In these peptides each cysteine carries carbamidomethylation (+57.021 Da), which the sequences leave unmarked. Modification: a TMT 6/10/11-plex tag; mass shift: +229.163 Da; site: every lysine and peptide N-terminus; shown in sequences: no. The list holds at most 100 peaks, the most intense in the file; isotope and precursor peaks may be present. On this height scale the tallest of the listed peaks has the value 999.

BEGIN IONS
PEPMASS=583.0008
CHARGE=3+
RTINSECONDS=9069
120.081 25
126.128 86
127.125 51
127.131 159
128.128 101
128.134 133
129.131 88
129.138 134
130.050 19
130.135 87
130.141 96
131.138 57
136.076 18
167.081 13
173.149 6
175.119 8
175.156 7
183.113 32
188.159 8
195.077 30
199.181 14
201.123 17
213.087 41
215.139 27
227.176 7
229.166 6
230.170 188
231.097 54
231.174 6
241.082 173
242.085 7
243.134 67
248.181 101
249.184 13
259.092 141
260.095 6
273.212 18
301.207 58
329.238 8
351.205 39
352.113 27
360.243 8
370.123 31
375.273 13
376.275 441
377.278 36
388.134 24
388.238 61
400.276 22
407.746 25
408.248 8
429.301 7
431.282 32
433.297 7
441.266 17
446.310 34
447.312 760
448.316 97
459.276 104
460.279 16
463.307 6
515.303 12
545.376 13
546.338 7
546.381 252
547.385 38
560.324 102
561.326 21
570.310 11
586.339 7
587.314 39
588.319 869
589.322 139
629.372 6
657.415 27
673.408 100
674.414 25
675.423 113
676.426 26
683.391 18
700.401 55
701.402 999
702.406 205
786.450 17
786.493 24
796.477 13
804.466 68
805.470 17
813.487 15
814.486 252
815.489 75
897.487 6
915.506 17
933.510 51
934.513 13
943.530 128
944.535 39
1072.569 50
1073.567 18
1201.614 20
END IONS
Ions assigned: y1 376.28; y2 447.31; y3 546.38; y4 675.42; y5 804.47; y6 933.51; b1 301.21; b2 388.24; b3 459.28; b4 588.32; b5 701.40; b6 814.49; b7 943.53; b8 1072.57; b9 1201.61; y2-H2O 429.30; y4-H2O 657.42; y5-H2O 786.45; y6-H2O 915.51; b3-H2O 441.27; b4-H2O 570.31; b5-H2O 683.39; b6-H2O 796.48; a1 273.21; a2 360.24; a3 431.28; a4 560.32; a5 673.41; a6 786.49; int LI-CO 199.18; int EL-CO 215.14; int LI 227.18; int EE-CO 231.10; int EE-H2O 241.08; int EL 243.13; int EE 259.09; int EEE-H2O 370.12; int EEE 388.13; cleaved tag 230.17; reporter ion 126.13; reporter ion 127.13; reporter ion 127.13; reporter ion 128.13; reporter ion 128.13; reporter ion 129.13; reporter ion 129.14; reporter ion 130.14; reporter ion 130.14; reporter ion 131.14; cleaved tag 13C 231.17; int EE-H2O 13C 242.09; int EE 13C 260.10; y1 13C 377.28; y2 13C 448.32; b3 13C 460.28; y3 13C 547.39; a4 13C 561.33; b4 13C 589.32; a5 13C 674.41; y4 13C 676.43; b5 13C 702.41; y5 13C 805.47; b6 13C 815.49; y6 13C 934.51; b7 13C 944.54; b8 13C 1073.57
Call: ASAELIEEEVAK 99%
Calculated mass: 1745.9817 Da; Error: -0.6 ppm; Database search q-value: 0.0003; Protein: Histidine--tRNA ligase, cytoplasmic (HARS1, P12081); Location: 26-37; Species: Homo sapiens; Observed mass: 1745.981 Da; Order not shown by the fragments: none

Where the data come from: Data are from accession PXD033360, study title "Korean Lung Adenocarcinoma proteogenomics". Organism of origin: Homo sapiens. Sample conditions: material: lung tissue; clinical group: never-smoker lung adenocarcinoma without EGFR or ALK alteration; extract: tryptic peptides, high-pH reversed-phase fraction, global proteome; fraction: 14. The digesting enzyme was trypsin. Instrument and fragmentation method: Q Exactive, HCD.